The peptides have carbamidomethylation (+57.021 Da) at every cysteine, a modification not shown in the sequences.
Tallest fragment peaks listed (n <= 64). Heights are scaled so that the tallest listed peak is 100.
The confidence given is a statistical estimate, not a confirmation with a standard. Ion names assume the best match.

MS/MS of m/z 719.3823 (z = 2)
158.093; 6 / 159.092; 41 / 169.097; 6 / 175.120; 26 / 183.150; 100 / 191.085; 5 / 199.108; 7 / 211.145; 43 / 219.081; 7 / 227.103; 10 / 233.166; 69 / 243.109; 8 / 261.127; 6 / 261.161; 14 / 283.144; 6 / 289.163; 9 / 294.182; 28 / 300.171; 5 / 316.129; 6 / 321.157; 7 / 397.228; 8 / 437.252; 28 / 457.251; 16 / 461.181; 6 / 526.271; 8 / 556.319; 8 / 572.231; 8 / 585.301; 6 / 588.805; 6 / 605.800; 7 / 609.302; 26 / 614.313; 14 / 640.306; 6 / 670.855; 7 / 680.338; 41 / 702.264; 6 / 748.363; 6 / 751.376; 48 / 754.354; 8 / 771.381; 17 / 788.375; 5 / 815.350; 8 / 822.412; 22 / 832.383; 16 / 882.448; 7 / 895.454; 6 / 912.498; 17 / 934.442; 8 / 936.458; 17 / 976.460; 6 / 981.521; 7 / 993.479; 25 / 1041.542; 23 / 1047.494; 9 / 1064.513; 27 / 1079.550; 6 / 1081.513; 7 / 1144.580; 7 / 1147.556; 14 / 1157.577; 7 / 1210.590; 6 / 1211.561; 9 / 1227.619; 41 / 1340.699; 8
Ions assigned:
* 294.182 = y2 +FK
* 457.251 = y3 +Y
* 556.319 = y4 +V
* 912.498 = y7 +NNK
* 1041.542 = y8 +E
* 1227.619 = y9 +W
* 614.313 = y9 2+
* 1340.699 = y10 +L
* 670.855 = y10 2+
* 211.145 = b2 +PL
* 397.228 = b3 +W
* 526.271 = b4 +E
* 640.306 = b5 +N
* 754.354 = b6 +N
* 882.448 = b7 +K
* 981.521 = b8 +V
* 1144.580 = b9 +Y
* 1210.590 = y9-NH3
* 605.800 = y9-NH3 2+
* 183.150 = a2
* 300.171 = internal-LW
* 316.129 = internal-WE
* 159.092 = imm(W)
Interpretation: PLWENNKVYFK
P(correct): 0.99
Close rivals: none
PTMs: none; Matched intensity: 42%

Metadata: Material from Bombyx mori was analysed. The sample: material: whole animal; time: pupa, day 3 post-pupation; stage: pupa. Digestion: trypsin. Fragmentation by HCD; spectra measured on Orbitrap Exploris 480.